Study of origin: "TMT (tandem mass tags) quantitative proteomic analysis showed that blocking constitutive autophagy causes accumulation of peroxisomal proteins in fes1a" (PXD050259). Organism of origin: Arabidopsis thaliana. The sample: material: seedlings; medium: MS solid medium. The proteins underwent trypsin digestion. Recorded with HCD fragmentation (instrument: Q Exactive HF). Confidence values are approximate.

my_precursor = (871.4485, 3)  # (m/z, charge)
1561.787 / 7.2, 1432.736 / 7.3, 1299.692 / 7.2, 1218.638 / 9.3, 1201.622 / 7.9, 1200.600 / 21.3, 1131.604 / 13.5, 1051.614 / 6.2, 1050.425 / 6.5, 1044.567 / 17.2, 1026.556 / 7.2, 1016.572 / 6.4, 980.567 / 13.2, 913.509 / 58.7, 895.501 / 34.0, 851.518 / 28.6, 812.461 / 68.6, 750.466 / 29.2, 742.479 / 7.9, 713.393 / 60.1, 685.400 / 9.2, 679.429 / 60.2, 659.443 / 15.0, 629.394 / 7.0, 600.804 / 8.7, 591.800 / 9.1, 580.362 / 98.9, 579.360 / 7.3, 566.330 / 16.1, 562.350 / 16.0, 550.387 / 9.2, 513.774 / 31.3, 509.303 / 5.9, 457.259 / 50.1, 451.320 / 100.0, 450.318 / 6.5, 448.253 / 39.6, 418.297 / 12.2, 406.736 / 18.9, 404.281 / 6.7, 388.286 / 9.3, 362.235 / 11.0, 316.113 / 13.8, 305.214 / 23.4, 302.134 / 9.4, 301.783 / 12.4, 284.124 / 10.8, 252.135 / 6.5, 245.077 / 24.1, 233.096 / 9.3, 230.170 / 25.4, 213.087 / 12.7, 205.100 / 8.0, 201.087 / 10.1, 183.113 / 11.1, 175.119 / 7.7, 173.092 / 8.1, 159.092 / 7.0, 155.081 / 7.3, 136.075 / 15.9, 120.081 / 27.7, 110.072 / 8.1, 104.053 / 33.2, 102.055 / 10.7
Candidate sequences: {"(+304.21)-GFGFVTMSSVDEAETAVEK(+304.21)": 0.99}
Formula: C103[13C]14H184N22[15N]4O38S; Order taken from the database: S8-E12
Peak annotations: 102.055: immonium E, 104.053: immonium M, 120.081: immonium F, 155.081: TA-H2O internal, 173.092: TA internal, 201.087: EA internal, 205.100: TM-CO internal, 233.096: TM internal, 245.077: DE internal, 284.124: SVD-H2O internal, 302.134: SVD internal, 305.214: whole tag, 316.113: DEA internal, 362.235: b1, 451.320: y1, 509.303: b2, 562.350: y2-H2O, 566.330: b3, 580.362: y2, 679.429: y3, 685.400: a4, 713.393: b4, 750.466: y4, 812.461: b5, 851.518: y5, 895.501: b6-H2O, 913.509: b6, 980.567: y6, 1026.556: b7-H2O, 1044.567: b7, 1051.614: y7, 1200.600: b9-H2O, 1299.692: b10-H2O